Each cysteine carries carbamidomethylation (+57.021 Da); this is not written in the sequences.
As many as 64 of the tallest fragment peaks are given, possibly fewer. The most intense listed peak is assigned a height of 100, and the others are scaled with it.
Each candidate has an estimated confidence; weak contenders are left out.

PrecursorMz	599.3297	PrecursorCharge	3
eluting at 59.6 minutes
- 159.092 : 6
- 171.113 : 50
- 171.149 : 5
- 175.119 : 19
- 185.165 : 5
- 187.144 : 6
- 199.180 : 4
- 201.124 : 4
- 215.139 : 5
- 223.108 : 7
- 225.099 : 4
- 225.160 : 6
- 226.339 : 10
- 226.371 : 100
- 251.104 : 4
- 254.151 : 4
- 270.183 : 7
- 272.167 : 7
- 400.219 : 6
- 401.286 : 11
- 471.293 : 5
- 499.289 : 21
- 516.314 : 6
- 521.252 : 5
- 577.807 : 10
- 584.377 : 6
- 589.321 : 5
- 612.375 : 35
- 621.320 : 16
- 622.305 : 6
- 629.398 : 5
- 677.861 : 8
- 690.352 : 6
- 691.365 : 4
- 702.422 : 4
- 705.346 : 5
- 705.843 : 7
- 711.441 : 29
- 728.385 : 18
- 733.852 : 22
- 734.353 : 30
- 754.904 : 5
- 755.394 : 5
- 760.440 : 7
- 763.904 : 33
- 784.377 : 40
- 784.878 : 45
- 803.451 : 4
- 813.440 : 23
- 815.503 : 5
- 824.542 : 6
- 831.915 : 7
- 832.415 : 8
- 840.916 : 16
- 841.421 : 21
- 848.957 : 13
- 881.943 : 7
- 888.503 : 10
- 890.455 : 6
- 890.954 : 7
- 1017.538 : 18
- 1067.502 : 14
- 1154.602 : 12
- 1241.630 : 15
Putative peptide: VAVATLSHEQMIDLLR
Assignment confidence: very high, 99%
Formula: C78H134N22O24S
Intensity explained: 43%
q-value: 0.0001
Protein: Signal-induced proliferation-associated 1-like protein 1 (SIPA1L1, O43166)
Species: Homo sapiens
Precursor neutral mass: 1794.967 Da
Assignments:
| m/z | ion |
|---|---|
| 175.119 | y1 |
| 401.286 | y3 |
| 516.314 | y4 |
| 629.398 | y5 |
| 760.440 | y6 |
| 888.503 | y7 |
| 1017.538 | y8 |
| 1154.602 | y9 |
| 577.807 | y9^2 |
| 1241.630 | y10 |
| 621.320 | y10^2 |
| 677.861 | y11^2 |
| 728.385 | y12^2 |
| 763.904 | y13^2 |
| 813.440 | y14^2 |
| 848.957 | y15^2 |
| 171.113 | b2 |
| 270.183 | b3 |
| 499.289 | y4-17 |
| 612.375 | y5-17 |
| 755.394 | y13-17^2 |
| 187.144 | int TL-28 |
| 201.124 | int LS |
| 215.139 | int TL |
| 225.099 | int SH |
Looks chimeric with: KGDVVIVLTGWRPGSGFTNTMR (4+, m/z 598.57): b4 400.219, y4 521.252, b7 711.441, y10 1067.502

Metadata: The sample originates from Homo sapiens. Conditions of this sample: strain: MCF7; material: cells; extract: pan-14-3-3 immunoprecipitation. Proteins were subjected to digestion with trypsin. Spectra were acquired by HCD fragmentation; the instrument was Orbitrap Exploris 480.